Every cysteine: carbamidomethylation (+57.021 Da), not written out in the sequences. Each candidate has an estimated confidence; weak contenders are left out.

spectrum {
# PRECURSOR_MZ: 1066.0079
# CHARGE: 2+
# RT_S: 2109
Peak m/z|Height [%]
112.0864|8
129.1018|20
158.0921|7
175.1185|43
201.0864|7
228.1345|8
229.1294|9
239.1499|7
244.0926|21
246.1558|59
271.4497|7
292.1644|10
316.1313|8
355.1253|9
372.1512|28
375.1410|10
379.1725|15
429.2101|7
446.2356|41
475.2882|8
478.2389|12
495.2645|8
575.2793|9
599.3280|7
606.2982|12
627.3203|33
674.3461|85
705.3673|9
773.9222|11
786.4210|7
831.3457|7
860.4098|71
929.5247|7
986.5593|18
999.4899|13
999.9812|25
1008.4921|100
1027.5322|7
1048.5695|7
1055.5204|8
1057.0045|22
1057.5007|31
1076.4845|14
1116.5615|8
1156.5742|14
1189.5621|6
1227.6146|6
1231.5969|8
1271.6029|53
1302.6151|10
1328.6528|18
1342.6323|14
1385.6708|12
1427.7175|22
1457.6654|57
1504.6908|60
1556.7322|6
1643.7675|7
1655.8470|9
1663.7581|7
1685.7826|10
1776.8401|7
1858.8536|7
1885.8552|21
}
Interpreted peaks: 112.0864 -> immonium R-NH3, 158.0921 -> y1-NH3, 175.1185 -> y1, 201.0864 -> internal-EA, 228.1345 -> internal-QV, 229.1294 -> y2-NH3, 244.0926 -> b2, 246.1558 -> y2, 316.1313 -> internal-PSM, 355.1253 -> b3-NH3, 372.1512 -> b3, 429.2101 -> y4-NH3, 446.2356 -> y4, 575.2793 -> y5, 599.3280 -> a5, 627.3203 -> b5, 674.3461 -> y6, 860.4098 -> y8, 999.4899 -> y18-H2O(2+), 999.9812 -> y18-NH3(2+), 1008.4921 -> y18(2+), 1027.5322 -> a9, 1055.5204 -> b9, 1057.0045 -> p-H2O(2+), 1057.5007 -> p-NH3(2+), 1076.4845 -> y10, 1156.5742 -> b10, 1189.5621 -> y11, 1271.6029 -> b11, 1342.6323 -> b12, 1457.6654 -> b13, 1504.6908 -> y14, 1556.7322 -> b14, 1643.7675 -> y15-NH3, 1685.7826 -> b15, 1885.8552 -> b17
Assignment: DQQVRPSMITDADVEAEAR
Probability: 0.99
Modified residues: none
Chemical formula: C86H143N27O34S
Theoretical neutral mass: 2130.0011 Da
Error: +0.0 ppm
Bonds covered: 14 of 18
Order not shown by the fragments: V4-R5, P6-M8, A16-E17

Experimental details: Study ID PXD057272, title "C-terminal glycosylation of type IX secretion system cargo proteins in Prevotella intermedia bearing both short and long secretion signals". Sample species: Prevotella intermedia ATCC 25611 = DSM 20706. Sample conditions: strain: ATCC 25611; medium: brain-heart infusion and tryptic soy broth with hemin, vitamin K and cysteine; time: 24 h growth. Digestion: trypsin. The data come from Orbitrap Fusion Lumos.